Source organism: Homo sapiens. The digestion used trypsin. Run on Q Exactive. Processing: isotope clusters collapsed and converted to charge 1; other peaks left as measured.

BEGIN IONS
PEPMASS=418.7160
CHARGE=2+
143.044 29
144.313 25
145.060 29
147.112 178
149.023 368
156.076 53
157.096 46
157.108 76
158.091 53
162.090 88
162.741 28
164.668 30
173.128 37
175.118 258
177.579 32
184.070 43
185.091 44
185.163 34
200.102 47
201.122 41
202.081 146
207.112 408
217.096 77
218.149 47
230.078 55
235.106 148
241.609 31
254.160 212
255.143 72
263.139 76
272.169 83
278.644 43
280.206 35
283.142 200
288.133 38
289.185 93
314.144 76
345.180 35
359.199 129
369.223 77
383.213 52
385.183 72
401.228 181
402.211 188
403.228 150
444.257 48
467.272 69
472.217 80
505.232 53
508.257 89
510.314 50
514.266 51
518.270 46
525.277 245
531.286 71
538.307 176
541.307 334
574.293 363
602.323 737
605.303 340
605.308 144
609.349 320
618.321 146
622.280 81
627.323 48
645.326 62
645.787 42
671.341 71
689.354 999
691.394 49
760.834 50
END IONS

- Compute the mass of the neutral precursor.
  835.417 Da [(m/z − 1.00728) × 2].

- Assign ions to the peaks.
  y1 at 147.112, y2-NH3 at 201.122, a2 at 207.112, b2-H2O at 217.096, y2 at 218.149, b2 at 235.106, b3-H2O at 288.133, y3 at 289.185, internal AQN at 314.144, y7(2+) at 345.180, internal AQNA at 385.183, y4 at 403.228, y5 at 531.286, y6 at 602.323, y7-H2O at 671.341, y7 at 689.354

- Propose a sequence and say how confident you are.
  FSAQNAAK
Assignment confidence: 0.99

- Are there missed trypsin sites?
  No.

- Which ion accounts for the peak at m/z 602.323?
  m/z 602.323: y6, the last 6 residues (AQNAAK), charge 1+.

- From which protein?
  Proliferation marker protein Ki-67 (MKI67, P46013), residues 811 to 818.

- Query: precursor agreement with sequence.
  A theoretical m/z of 418.7167 puts the error at -1.6 ppm.